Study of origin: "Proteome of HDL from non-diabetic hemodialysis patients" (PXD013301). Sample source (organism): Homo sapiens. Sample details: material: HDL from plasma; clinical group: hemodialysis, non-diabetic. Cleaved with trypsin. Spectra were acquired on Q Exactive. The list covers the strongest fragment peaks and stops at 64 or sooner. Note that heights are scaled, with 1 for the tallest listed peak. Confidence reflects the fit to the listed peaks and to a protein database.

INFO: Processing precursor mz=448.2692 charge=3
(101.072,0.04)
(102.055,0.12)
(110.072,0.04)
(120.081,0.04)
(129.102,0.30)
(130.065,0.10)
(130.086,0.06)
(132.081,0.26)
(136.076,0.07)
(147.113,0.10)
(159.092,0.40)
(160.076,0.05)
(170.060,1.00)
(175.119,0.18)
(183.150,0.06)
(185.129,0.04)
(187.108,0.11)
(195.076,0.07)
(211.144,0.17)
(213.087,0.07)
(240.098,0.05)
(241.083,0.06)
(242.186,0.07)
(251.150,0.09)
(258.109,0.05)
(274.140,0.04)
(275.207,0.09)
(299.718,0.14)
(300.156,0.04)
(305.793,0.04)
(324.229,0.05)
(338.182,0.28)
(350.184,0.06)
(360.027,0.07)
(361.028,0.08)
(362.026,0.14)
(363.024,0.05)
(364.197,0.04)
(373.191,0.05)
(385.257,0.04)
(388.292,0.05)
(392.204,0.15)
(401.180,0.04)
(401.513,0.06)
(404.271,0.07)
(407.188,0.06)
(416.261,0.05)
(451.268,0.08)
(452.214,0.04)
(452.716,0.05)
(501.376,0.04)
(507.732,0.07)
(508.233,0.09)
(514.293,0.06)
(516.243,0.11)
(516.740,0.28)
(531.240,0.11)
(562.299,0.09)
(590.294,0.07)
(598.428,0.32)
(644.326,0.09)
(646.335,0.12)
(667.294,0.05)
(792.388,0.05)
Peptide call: SK[+58.0055]EQLTPLIKK [70%]
Assignments: Imm-Q (101.072), Imm-E (102.055), y1-H2O (129.102), y1-NH3 (130.086), y1 (147.113), b2 (274.140), y2 (275.207), y5++ (299.718), b6++ (373.191), y3 (388.292), y4 (501.376), b4 (531.240), y5 (598.428), b5 (644.326)